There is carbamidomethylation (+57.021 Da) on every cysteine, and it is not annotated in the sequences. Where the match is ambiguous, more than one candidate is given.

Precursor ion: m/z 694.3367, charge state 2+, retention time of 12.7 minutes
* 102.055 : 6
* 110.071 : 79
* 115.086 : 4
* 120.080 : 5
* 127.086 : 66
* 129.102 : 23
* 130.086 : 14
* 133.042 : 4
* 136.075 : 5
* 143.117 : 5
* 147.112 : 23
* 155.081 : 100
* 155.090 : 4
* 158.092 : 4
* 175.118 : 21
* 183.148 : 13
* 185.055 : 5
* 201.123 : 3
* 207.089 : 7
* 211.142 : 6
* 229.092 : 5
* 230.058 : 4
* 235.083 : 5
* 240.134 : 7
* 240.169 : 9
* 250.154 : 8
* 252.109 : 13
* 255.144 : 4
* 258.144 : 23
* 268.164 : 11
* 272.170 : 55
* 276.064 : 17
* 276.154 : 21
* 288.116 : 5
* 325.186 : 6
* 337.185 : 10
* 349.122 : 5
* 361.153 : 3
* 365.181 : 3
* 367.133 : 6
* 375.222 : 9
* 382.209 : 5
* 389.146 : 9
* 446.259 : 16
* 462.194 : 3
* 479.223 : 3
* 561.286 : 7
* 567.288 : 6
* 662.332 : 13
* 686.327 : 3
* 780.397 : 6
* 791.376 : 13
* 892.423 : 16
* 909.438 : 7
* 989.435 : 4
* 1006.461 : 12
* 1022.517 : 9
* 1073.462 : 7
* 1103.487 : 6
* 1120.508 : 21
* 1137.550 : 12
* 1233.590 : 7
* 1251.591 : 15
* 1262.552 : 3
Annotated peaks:
147.112 → y1 +K
276.154 → y2 +E
375.222 → y3 +V
446.259 → y4 +A
561.286 → y5 +D
662.332 → y6 +T
791.376 → y7 +E
892.423 → y8 +T
1006.461 → y9 +N
1120.508 → y10 +N
1233.590 → y11 +L
155.081 → b2 +GP
268.164 → b3 +L
382.209 → b4 +N
129.102 → y1-H2O
130.086 → y1-NH3
258.144 → y2-H2O
989.435 → y9-NH3
1103.487 → y10-NH3
250.154 → b3-H2O
365.181 → b4-NH3
479.223 → b5-NH3
127.086 → a2
240.169 → a3
183.148 → int. PL-CO
211.142 → int. PL
229.092 → int. NN
288.116 → int. TDA
325.186 → int. PLN
102.055 → imm E
Match: GPLNNTETDAVEK
Estimated probability: 0.99
Modified residues: none | Chemical formula: C57H94N16O24 | Error: -2.8 ppm | Share of listed intensity explained: 57% | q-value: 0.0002 | Precursor neutral mass: 1386.659 Da

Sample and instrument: Proteolysis was carried out with trypsin. Note that the data were acquired on Q Exactive HF with HCD fragmentation.